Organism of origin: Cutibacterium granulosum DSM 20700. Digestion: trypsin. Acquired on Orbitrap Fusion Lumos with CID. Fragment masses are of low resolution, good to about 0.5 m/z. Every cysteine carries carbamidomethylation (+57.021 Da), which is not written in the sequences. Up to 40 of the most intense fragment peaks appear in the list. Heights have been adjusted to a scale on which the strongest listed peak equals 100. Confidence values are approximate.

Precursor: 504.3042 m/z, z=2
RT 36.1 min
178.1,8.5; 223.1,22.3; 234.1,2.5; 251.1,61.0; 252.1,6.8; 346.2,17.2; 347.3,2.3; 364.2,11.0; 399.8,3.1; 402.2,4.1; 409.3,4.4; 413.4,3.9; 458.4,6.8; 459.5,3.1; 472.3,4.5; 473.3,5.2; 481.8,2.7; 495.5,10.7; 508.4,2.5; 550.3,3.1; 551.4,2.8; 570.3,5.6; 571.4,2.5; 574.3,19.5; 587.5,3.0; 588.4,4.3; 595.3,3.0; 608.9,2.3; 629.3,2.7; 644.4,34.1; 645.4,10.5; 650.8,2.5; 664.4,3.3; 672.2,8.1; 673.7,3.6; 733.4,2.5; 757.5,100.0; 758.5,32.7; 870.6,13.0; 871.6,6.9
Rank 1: HLIGEIIGR
Certainty: very strong
Calculated monoisotopic mass: 1006.5924 Da; Precursor mass error: +1.5 ppm; Matched intensity: 74%; Cleavages seen: 5 of 8; Protein: Nucleoside diphosphate kinase (ndk, U1F9D2); Species: Cutibacterium granulosum; Observed mass: 1006.594 Da
Peak labels:
m/z 223.1: a2
m/z 251.1: b2
m/z 346.2: b3-H2O
m/z 364.2: b3
m/z 458.4: y4
m/z 495.5: parent-H2O 2+
m/z 550.3: b5
m/z 570.3: y5-NH3
m/z 571.4: y5-NH3 isotope
m/z 587.5: y5
m/z 644.4: y6
m/z 757.5: y7
m/z 758.5: y7 isotope
m/z 870.6: y8
m/z 871.6: y8 isotope